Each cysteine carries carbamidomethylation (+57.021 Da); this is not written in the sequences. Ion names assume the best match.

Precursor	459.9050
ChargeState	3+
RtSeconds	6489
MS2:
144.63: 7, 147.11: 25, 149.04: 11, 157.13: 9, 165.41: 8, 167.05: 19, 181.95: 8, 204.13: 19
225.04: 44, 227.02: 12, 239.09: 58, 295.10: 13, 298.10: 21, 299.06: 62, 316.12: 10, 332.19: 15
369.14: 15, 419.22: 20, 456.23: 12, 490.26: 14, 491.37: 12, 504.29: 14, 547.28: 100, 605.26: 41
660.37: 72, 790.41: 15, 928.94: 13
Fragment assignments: y1 at 147.11, y2 at 204.13, y4 at 332.19, y5 at 419.22, y6 at 490.26, y7 at 547.28, y8 at 660.37, b3 at 316.12, b6 at 605.26, b3-H2O at 298.10, b4-H2O at 369.14
Best match: EGEAFAILGASGAGK
Certainty: 99%
Alternative assignments: n/a
Mods: none
Molecular formula: C60H96N16O21
Calculated monoisotopic mass: 1376.6936 Da
Mass error: -0.3 ppm
Cleavages seen: 9 of 14
Taxon: Bdellovibrio bacteriovorus
Measured neutral mass: 1376.693 Da

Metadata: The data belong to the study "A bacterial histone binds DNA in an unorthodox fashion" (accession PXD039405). Sample conditions: organism: Bdellovibrio bacteriovorus; material: cells; extract: whole cell extract; method: Q Exactive, HCD, 120 min gradient. Cleaved with trypsin. The experiment used HCD for fragmentation.